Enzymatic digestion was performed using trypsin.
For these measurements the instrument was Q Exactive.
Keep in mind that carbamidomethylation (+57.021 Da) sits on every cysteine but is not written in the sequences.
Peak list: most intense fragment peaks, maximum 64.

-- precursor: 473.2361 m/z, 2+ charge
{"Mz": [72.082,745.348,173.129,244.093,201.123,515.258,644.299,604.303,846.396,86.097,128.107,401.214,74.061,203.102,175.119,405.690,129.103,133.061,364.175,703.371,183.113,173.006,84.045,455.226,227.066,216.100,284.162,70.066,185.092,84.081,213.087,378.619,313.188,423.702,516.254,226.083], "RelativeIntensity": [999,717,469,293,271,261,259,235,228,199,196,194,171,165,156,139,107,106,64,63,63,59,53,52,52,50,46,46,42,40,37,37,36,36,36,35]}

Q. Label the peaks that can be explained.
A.
175.119  y1
401.214  y3
515.258  y4
644.299  y5
745.348  y6
846.396  y7
423.702  y7++
201.123  b2
364.175  y6-H2O++
183.113  b2-H2O
284.162  b3-H2O
173.129  a2
185.092  internal TT-H2O
203.102  internal TT
216.100  internal EN-CO
226.083  internal EN-H2O
244.093  internal EN
70.066  immonium P
72.082  immonium V
74.061  immonium T
84.045  immonium E-H2O

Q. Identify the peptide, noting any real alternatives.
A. VTTENPER
Reliability: very strong, 99%

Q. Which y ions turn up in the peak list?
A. y1, y3, y4, y5, y6 and y7.

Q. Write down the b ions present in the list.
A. b2.

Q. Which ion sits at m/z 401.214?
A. For m/z 401.214, the assignment is y3: the last 3 residues (PER), charge 1+.